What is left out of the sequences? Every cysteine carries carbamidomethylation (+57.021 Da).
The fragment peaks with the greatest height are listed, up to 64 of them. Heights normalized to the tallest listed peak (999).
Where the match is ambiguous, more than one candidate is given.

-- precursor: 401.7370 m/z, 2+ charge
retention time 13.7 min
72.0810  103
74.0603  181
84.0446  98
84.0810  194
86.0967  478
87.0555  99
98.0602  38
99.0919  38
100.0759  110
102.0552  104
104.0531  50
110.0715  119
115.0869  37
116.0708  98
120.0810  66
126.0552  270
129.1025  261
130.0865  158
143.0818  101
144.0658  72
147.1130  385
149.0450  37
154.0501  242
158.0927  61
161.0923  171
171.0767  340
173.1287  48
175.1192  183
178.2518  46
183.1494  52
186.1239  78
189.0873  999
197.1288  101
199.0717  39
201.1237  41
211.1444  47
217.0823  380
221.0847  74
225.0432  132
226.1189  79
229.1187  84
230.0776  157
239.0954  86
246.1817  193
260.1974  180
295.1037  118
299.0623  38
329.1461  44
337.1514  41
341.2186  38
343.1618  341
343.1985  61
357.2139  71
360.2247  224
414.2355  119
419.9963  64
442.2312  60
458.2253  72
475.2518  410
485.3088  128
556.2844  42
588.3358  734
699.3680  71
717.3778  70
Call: TLDINVK [moderate]
What each peak is:
m/z 72.0810: V immonium
m/z 74.0603: a1
m/z 84.0810: K-NH3 immonium
m/z 86.0967: L/I immonium
m/z 87.0555: N immonium
m/z 129.1025: y1-H2O
m/z 130.0865: y1-NH3
m/z 147.1130: y1
m/z 197.1288: b2-H2O
m/z 246.1817: y2
m/z 343.1618: DIN internal
m/z 343.1985: y3-NH3
m/z 360.2247: y3
m/z 442.2312: DINV internal
m/z 588.3358: y5

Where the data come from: Organism(s): Homo sapiens. Sample details: material: cell lysate affinity pull-down; extract: anti-HA pull-down. enzyme=trypsin. Tandem mass spectra were obtained on Orbitrap Fusion Lumos by means of HCD fragmentation.